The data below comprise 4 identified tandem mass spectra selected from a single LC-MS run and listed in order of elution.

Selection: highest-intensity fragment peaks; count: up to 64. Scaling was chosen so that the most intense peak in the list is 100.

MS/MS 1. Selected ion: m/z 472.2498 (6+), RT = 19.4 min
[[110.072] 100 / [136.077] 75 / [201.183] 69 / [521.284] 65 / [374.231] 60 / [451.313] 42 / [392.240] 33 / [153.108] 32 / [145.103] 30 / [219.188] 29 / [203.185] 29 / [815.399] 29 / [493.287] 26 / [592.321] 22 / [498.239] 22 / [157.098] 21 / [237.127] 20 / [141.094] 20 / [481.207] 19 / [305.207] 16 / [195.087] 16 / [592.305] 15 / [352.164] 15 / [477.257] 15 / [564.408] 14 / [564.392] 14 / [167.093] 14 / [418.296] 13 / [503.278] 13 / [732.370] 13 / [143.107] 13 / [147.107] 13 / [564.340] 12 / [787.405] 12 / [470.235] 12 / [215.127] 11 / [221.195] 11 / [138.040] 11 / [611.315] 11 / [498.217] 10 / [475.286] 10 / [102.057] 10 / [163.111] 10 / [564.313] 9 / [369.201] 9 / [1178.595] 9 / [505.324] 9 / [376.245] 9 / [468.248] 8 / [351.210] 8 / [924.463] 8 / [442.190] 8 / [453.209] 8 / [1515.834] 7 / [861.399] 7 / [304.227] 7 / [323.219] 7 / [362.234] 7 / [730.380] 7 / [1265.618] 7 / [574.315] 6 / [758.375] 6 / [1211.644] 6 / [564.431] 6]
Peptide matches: {"[iTRAQ8plex]-SEAPSSSTYVPRDEIFGHLK[iTRAQ8plex]": 0.90}
Precursor error: -14.6 ppm | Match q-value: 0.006
Fragment matches:
[[110.072] 100 "H immonium" / [136.077] 75 "Y immonium" / [201.183] 69 "unknown" / [521.284] 65 "b2" / [374.231] 60 "unknown" / [451.313] 42 "y1" / [392.240] 33 "b1" / [153.108] 32 "unknown" / [145.103] 30 "unknown" / [219.188] 29 "unknown" / [203.185] 29 "unknown" / [815.399] 29 "unknown" / [493.287] 26 "a2" / [592.321] 22 "b3" / [498.239] 22 "unknown" / [157.098] 21 "unknown" / [237.127] 20 "unknown" / [141.094] 20 "unknown" / [481.207] 19 "unknown" / [305.207] 16 "cleaved tag" / [195.087] 16 "unknown" / [592.305] 15 "unknown" / [352.164] 15 "unknown" / [477.257] 15 "unknown" / [564.408] 14 "y2" / [564.392] 14 "unknown" / [167.093] 14 "unknown" / [418.296] 13 "unknown" / [503.278] 13 "b2-H2O" / [732.370] 13 "unknown" / [143.107] 13 "unknown" / [147.107] 13 "unknown" / [564.340] 12 "unknown" / [787.405] 12 "unknown" / [470.235] 12 "unknown" / [215.127] 11 "unknown" / [221.195] 11 "unknown" / [138.040] 11 "unknown" / [611.315] 11 "unknown" / [498.217] 10 "unknown" / [475.286] 10 "unknown" / [102.057] 10 "unknown" / [163.111] 10 "unknown" / [564.313] 9 "a3" / [369.201] 9 "unknown" / [1178.595] 9 "unknown" / [505.324] 9 "unknown" / [376.245] 9 "unknown" / [468.248] 8 "unknown" / [351.210] 8 "unknown" / [924.463] 8 "unknown" / [442.190] 8 "unknown" / [453.209] 8 "unknown" / [1515.834] 7 "y10" / [861.399] 7 "unknown" / [304.227] 7 "unknown" / [323.219] 7 "unknown" / [362.234] 7 "unknown" / [730.380] 7 "unknown" / [1265.618] 7 "unknown" / [574.315] 6 "b3-H2O" / [758.375] 6 "int. PRDEIF" / [1211.644] 6 "unknown" / [564.431] 6 "unknown"]

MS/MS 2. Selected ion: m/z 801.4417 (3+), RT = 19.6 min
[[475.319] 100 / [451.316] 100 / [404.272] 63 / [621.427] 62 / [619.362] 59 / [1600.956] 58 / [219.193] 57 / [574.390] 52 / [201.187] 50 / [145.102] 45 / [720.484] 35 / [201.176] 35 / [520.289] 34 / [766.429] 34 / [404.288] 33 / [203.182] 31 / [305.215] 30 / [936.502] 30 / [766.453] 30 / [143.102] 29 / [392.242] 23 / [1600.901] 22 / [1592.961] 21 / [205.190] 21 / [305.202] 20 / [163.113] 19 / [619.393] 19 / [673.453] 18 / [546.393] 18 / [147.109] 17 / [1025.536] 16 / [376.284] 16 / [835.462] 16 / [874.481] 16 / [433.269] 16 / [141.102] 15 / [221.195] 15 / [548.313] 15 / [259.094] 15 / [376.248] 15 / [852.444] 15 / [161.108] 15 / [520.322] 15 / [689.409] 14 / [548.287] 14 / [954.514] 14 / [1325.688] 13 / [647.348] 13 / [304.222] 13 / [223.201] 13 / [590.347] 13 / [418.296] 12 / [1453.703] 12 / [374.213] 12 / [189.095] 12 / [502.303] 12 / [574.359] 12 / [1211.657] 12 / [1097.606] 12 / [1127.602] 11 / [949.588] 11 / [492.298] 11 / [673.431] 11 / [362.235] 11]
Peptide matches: {"[iTRAQ8plex]-SQVFSTAADNQTQVGIK[iTRAQ8plex]": 0.99}
Precursor error: -1.2 ppm | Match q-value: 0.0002
Fragment matches:
[[475.319] 100 "unknown" / [451.316] 100 "y1" / [404.272] 63 "unknown" / [621.427] 62 "y3" / [619.362] 59 "b3" / [1600.956] 58 "unknown" / [219.193] 57 "unknown" / [574.390] 52 "unknown" / [201.187] 50 "unknown" / [145.102] 45 "unknown" / [720.484] 35 "y4" / [201.176] 35 "unknown" / [520.289] 34 "b2" / [766.429] 34 "b4" / [404.288] 33 "unknown" / [203.182] 31 "unknown" / [305.215] 30 "unknown" / [936.502] 30 "b6-H2O" / [766.453] 30 "unknown" / [143.102] 29 "unknown" / [392.242] 23 "b1" / [1600.901] 22 "unknown" / [1592.961] 21 "unknown" / [205.190] 21 "unknown" / [305.202] 20 "unknown" / [163.113] 19 "unknown" / [619.393] 19 "unknown" / [673.453] 18 "unknown" / [546.393] 18 "unknown" / [147.109] 17 "unknown" / [1025.536] 16 "b7" / [376.284] 16 "unknown" / [835.462] 16 "b5-H2O" / [874.481] 16 "unknown" / [433.269] 16 "unknown" / [141.102] 15 "unknown" / [221.195] 15 "unknown" / [548.313] 15 "unknown" / [259.094] 15 "unknown" / [376.248] 15 "unknown" / [852.444] 15 "unknown" / [161.108] 15 "unknown" / [520.322] 15 "unknown" / [689.409] 14 "unknown" / [548.287] 14 "unknown" / [954.514] 14 "b6" / [1325.688] 13 "b10" / [647.348] 13 "unknown" / [304.222] 13 "unknown" / [223.201] 13 "unknown" / [590.347] 13 "unknown" / [418.296] 12 "unknown" / [1453.703] 12 "b11" / [374.213] 12 "unknown" / [189.095] 12 "unknown" / [502.303] 12 "unknown" / [574.359] 12 "unknown" / [1211.657] 12 "unknown" / [1097.606] 12 "unknown" / [1127.602] 11 "unknown" / [949.588] 11 "y6" / [492.298] 11 "a2" / [673.431] 11 "unknown" / [362.235] 11 "unknown"]

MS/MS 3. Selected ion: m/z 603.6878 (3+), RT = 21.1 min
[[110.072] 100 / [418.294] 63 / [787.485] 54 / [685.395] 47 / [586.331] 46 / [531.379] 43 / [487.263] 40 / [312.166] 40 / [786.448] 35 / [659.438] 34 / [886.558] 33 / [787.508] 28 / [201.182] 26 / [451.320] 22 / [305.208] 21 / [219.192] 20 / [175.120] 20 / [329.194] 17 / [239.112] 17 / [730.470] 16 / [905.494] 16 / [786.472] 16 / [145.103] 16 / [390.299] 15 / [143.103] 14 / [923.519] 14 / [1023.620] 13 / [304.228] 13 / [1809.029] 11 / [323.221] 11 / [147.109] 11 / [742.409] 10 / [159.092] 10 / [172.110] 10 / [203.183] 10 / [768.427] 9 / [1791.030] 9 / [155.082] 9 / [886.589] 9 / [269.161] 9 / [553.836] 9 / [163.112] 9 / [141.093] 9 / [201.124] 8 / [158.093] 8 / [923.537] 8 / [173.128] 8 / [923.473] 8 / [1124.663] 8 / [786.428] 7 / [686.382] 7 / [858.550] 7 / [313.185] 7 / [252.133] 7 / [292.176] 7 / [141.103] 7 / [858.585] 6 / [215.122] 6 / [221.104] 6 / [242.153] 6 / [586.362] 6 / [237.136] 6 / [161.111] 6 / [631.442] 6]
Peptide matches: {"[iTRAQ8plex]-ILQAGVHTVVGTPGR": 0.99}
Precursor error: -8.8 ppm | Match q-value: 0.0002
Fragment matches:
[[110.072] 100 "H immonium" / [418.294] 63 "b1" / [787.485] 54 "unknown" / [685.395] 47 "y7" / [586.331] 46 "y6" / [531.379] 43 "b2" / [487.263] 40 "y5" / [312.166] 40 "y3-NH3" / [786.448] 35 "y8" / [659.438] 34 "b3" / [886.558] 33 "b6" / [787.508] 28 "b5" / [201.182] 26 "unknown" / [451.320] 22 "unknown" / [305.208] 21 "unknown" / [219.192] 20 "unknown" / [175.120] 20 "y1" / [329.194] 17 "y3" / [239.112] 17 "int. HT" / [730.470] 16 "b4" / [905.494] 16 "y9-H2O" / [786.472] 16 "unknown" / [145.103] 16 "unknown" / [390.299] 15 "a1" / [143.103] 14 "unknown" / [923.519] 14 "y9" / [1023.620] 13 "b7" / [304.228] 13 "unknown" / [1809.029] 11 "unknown" / [323.221] 11 "unknown" / [147.109] 11 "unknown" / [742.409] 10 "unknown" / [159.092] 10 "unknown" / [172.110] 10 "unknown" / [203.183] 10 "unknown" / [768.427] 9 "y8-H2O" / [1791.030] 9 "unknown" / [155.082] 9 "int. PG" / [886.589] 9 "unknown" / [269.161] 9 "unknown" / [553.836] 9 "b8-H2O^2" / [163.112] 9 "unknown" / [141.093] 9 "unknown" / [201.124] 8 "int. TV" / [158.093] 8 "y1-NH3" / [923.537] 8 "unknown" / [173.128] 8 "int. TV-CO" / [923.473] 8 "unknown" / [1124.663] 8 "b8" / [786.428] 7 "unknown" / [686.382] 7 "unknown" / [858.550] 7 "unknown" / [313.185] 7 "int. LQA" / [252.133] 7 "unknown" / [292.176] 7 "unknown" / [141.103] 7 "unknown" / [858.585] 6 "unknown" / [215.122] 6 "unknown" / [221.104] 6 "int. HT-H2O" / [242.153] 6 "unknown" / [586.362] 6 "unknown" / [237.136] 6 "int. VH" / [161.111] 6 "unknown" / [631.442] 6 "a3"]

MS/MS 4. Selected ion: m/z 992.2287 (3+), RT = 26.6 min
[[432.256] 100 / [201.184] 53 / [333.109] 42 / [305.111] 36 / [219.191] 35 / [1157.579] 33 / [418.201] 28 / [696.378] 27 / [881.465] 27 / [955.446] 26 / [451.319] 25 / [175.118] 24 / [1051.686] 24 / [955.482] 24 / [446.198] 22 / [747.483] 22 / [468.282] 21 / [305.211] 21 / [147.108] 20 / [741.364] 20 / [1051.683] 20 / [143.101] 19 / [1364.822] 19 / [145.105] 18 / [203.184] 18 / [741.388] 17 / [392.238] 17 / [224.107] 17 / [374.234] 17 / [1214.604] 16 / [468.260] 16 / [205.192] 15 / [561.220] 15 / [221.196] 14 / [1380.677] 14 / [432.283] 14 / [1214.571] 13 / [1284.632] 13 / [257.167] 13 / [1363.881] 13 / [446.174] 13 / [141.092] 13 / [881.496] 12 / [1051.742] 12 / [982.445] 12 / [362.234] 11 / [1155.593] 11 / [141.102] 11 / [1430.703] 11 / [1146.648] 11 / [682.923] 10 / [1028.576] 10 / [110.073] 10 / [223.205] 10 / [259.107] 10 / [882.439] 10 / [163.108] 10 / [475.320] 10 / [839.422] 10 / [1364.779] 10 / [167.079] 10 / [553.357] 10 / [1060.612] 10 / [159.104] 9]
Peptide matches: {"[iTRAQ8plex]-YIDANFEGPSLVPTDPAK[iTRAQ8plex]K[iTRAQ8plex]": 0.90}
Precursor error: +2.1 ppm | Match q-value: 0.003
Fragment matches:
[[432.256] 100 "unknown" / [201.184] 53 "unknown" / [333.109] 42 "unknown" / [305.111] 36 "unknown" / [219.191] 35 "unknown" / [1157.579] 33 "b7" / [418.201] 28 "unknown" / [696.378] 27 "b3" / [881.465] 27 "b5" / [955.446] 26 "unknown" / [451.319] 25 "y1" / [175.118] 24 "unknown" / [1051.686] 24 "unknown" / [955.482] 24 "unknown" / [446.198] 22 "unknown" / [747.483] 22 "unknown" / [468.282] 21 "b1" / [305.211] 21 "cleaved tag" / [147.108] 20 "unknown" / [741.364] 20 "unknown" / [1051.683] 20 "unknown" / [143.101] 19 "unknown" / [1364.822] 19 "y7" / [145.105] 18 "unknown" / [203.184] 18 "unknown" / [741.388] 17 "unknown" / [392.238] 17 "unknown" / [224.107] 17 "unknown" / [374.234] 17 "unknown" / [1214.604] 16 "b8" / [468.260] 16 "unknown" / [205.192] 15 "unknown" / [561.220] 15 "unknown" / [221.196] 14 "unknown" / [1380.677] 14 "b10-H2O" / [432.283] 14 "unknown" / [1214.571] 13 "unknown" / [1284.632] 13 "unknown" / [257.167] 13 "unknown" / [1363.881] 13 "unknown" / [446.174] 13 "unknown" / [141.092] 13 "unknown" / [881.496] 12 "unknown" / [1051.742] 12 "unknown" / [982.445] 12 "unknown" / [362.234] 11 "unknown" / [1155.593] 11 "unknown" / [141.102] 11 "unknown" / [1430.703] 11 "unknown" / [1146.648] 11 "unknown" / [682.923] 10 "y7^2" / [1028.576] 10 "unknown" / [110.073] 10 "unknown" / [223.205] 10 "unknown" / [259.107] 10 "unknown" / [882.439] 10 "unknown" / [163.108] 10 "unknown" / [475.320] 10 "unknown" / [839.422] 10 "unknown" / [1364.779] 10 "unknown" / [167.079] 10 "unknown" / [553.357] 10 "a2" / [1060.612] 10 "unknown" / [159.104] 9 "unknown"]

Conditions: Species of origin: Arachis hypogaea. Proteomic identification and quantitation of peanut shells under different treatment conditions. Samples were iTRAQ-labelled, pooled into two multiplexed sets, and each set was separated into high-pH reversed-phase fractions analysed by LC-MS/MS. The proteins had been digested by trypsin. Mass spectrometer used: TripleTOF 5600.